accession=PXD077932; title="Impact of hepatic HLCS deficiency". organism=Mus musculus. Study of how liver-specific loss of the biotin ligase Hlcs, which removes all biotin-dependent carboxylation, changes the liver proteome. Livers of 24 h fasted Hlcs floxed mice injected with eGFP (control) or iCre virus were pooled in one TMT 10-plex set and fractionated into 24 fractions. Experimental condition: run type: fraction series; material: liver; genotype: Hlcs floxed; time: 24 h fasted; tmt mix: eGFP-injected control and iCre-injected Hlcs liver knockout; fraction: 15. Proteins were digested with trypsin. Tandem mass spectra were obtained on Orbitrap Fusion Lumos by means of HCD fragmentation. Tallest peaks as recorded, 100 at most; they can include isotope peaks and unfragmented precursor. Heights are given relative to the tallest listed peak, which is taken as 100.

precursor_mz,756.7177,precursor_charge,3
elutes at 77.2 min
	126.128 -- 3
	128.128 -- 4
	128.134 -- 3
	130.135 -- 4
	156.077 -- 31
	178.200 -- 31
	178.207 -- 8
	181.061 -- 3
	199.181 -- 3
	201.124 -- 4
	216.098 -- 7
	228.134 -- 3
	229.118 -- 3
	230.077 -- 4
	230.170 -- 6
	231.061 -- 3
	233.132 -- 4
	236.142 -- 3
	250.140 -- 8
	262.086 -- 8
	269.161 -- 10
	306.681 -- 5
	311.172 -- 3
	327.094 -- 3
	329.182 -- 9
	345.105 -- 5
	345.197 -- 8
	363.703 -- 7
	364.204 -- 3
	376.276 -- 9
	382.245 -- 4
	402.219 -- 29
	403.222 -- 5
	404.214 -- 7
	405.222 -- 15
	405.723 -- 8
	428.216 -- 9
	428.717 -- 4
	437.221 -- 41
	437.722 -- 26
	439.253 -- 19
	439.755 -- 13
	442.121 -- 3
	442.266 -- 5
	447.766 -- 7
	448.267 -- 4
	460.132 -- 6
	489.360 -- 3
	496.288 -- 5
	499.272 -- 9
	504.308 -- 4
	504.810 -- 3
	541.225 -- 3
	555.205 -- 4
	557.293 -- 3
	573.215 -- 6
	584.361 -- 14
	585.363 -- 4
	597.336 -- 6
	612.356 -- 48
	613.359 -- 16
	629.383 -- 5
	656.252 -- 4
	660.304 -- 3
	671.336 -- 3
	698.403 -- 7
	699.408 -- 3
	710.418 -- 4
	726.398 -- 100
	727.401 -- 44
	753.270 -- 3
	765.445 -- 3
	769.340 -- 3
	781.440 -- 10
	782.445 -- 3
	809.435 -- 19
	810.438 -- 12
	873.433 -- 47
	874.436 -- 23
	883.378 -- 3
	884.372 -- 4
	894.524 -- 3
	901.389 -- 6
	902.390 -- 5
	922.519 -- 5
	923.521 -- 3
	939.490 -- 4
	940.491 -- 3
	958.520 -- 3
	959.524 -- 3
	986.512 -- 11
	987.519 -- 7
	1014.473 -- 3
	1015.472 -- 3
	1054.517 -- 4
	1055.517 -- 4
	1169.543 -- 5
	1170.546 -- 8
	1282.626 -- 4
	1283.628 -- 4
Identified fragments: b5+ (726.398), b4+ (612.356), b6+ (873.433), b5+ isotope (727.401), y1+ (156.077), b2+ (402.219), b6+ isotope (874.436), b6-CH4SO+ (809.435), b4+ isotope (613.359), a4+ (584.361), b6-CH4SO+ isotope (810.438), b7+ (986.512), y2+ (269.161), b3+ (499.272), int(LTN) (329.182), b1+ (345.197), int(NM(+15.99)) (262.086), y11+ isotope (1170.546), a5+ (698.403), int(TN) (216.098), b7+ isotope (987.519), y5+ (597.336), cleaved tag (230.170), int(DDGG) (345.105), y11+ (1169.543), b7-CH4SO+ (922.519), y4+ (496.288), int(LTNL) (442.266), b2+ isotope (403.222), y9+ (939.490), tag reporter (128.128), y12+ isotope (1283.628), tag reporter (130.135), y10+ (1054.517), a4+ isotope (585.363), y10+ isotope (1055.517), y3+ (382.245), int(DGG) (230.077), y12+ (1282.626), int(LD-CO) (201.124), y6+ (710.418), tag reporter (126.128), a7+ (958.520), int(LD) (229.118), a5+ isotope (699.408), int(LTN-H2O) (311.172), y9+ isotope (940.491), int(LN) (228.134), tag reporter (128.134), int(DD) (231.061), b7-CH4SO+ isotope (923.521), a7+ isotope (959.524)
Hits:
- (+229.16)-DGPLNM(+15.99)ILDDGGDLTNLIH (99%)
Modifications: a TMT 6/10/11-plex tag on the N-terminus and oxidation on M6 | Chemical formula: C94[13C]4H159N24[15N]O34S | Matched intensity: 64% | Bond coverage: 16 of 18 | Observed mass: 2267.131 Da | Cleavage: one end was not made by the enzyme | Order not fixed by the main ion series: G11-D13